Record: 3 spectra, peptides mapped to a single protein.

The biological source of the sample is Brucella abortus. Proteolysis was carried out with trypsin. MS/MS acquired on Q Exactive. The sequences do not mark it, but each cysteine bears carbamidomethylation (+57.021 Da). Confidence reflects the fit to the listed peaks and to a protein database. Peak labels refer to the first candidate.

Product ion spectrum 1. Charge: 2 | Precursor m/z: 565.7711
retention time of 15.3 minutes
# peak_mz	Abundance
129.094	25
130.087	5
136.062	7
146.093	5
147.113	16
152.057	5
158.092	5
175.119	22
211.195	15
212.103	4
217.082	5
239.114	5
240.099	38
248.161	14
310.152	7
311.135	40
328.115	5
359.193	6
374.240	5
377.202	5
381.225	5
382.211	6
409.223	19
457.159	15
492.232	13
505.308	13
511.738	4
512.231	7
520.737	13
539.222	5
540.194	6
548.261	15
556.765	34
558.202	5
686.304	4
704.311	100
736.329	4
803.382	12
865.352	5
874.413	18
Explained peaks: y6 (704.311), b3-NH3 (311.135), b2-NH3 (240.099), p-H2O++ (556.765), b4-H2O (409.223), y8 (874.413), y1 (147.113), internal PDDE (457.159), y2 (248.161), y4 (492.232), y7 (803.382), b3-H2O (310.152), y3-H2O (359.193), internal PDD (328.115), y1-NH3 (130.087), y3 (377.202), internal PDDET (558.202), b2-H2O (239.114), b7-H2O (736.329), y6-H2O (686.304)
Proposed sequence: QQAVPDDETK
ID confidence: secure, 99%
Other candidates: none found

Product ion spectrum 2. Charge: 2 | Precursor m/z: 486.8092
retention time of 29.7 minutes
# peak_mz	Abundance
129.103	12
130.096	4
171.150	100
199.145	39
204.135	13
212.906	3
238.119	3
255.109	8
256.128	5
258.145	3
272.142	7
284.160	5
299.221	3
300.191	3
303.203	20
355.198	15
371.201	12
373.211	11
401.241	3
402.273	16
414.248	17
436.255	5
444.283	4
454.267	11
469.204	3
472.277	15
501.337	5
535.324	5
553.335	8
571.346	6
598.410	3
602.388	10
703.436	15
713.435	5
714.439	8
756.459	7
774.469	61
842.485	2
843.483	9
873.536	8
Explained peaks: a2 (171.150), y8 (774.469), b2 (199.145), y3 (303.203), y4 (402.273), y7 (703.436), b5 (472.277), y2 (204.135), y1-H2O (129.103), b5-H2O (454.267), internal VATT (373.211), y6 (602.388), y9 (873.536), b6-H2O (553.335), y8-H2O (756.459), b6 (571.346), y5 (501.337), a5 (444.283), internal TTVV (401.241), internal TVV (300.191)
Proposed sequence: VVATTVVVGK
ID confidence: secure, 99%
Other candidates: none found

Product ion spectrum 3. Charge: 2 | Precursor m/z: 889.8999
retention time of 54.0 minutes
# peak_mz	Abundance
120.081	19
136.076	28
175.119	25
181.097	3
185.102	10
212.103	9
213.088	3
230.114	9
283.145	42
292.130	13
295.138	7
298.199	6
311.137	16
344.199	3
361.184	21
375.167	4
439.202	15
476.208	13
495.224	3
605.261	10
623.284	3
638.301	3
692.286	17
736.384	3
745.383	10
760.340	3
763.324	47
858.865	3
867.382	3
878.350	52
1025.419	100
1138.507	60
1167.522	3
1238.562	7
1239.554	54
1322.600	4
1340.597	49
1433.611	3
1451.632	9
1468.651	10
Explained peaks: y9 (1025.419), y10 (1138.507), y11 (1239.554), y8 (878.350), y12 (1340.597), y7 (763.324), a2 (283.145), imm(Y) (136.076), y1 (175.119), y3 (361.184), imm(F) (120.081), y6 (692.286), b2 (311.137), b3 (439.202), y4 (476.208), internal YQ (292.130), y5 (605.261), y13 (1468.651), y13-NH3 (1451.632), internal QT (230.114), internal QT-H2O (212.103), y12-H2O (1322.600), b5-H2O (623.284)
Proposed sequence: FYQTTLFDASEDADR
ID confidence: secure, 99%
Other candidates: none found

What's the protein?
Cell envelope integrity protein EipB (eipB, Q2YRJ0).

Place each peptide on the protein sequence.
FYQTTLFDASEDADR (171-185), VVATTVVVGK (186-195), QQAVPDDETK (196-205).

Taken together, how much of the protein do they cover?
12% of the sequence (35 out of 280 residues).